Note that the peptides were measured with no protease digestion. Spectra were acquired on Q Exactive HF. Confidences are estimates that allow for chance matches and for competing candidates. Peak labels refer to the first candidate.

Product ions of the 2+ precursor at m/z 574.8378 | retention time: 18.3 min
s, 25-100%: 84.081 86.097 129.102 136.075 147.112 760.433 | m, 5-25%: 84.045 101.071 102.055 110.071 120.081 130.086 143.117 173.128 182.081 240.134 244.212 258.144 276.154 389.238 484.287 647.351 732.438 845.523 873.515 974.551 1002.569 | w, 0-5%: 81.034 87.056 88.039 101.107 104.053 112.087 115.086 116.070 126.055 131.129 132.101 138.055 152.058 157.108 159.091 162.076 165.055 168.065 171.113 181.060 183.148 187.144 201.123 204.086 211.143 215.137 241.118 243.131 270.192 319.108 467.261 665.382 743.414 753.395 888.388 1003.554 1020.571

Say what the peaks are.
y1 147.11
y2 276.15
y3 389.24
y5 665.38
b2 270.19
b4 484.29
b5 647.35
b6 760.43
b7 873.52
b8 1002.57
y1-H2O 129.10
y1-NH3 130.09
y2-H2O 258.14
y8-H2O 974.55
b4-NH3 467.26
b6-NH3 743.41
a6 732.44
a7 845.52
internal LE-CO 215.14
internal LE 243.13
E-H2O immonium 84.05
K-NH3 immonium 84.08
L/I immonium 86.10
D immonium 88.04
K immonium 101.11
E immonium 102.06
R-NH3 immonium 112.09
Y immonium 136.08

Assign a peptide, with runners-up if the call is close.
#1 RIVDYLLEK [confident]

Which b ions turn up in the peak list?
b2, b4, b5, b6, b7 and b8.

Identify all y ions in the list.
y1, y2, y3 and y5.

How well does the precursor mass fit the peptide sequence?
The theoretical m/z is 574.8373, which gives an error of +0.8 ppm.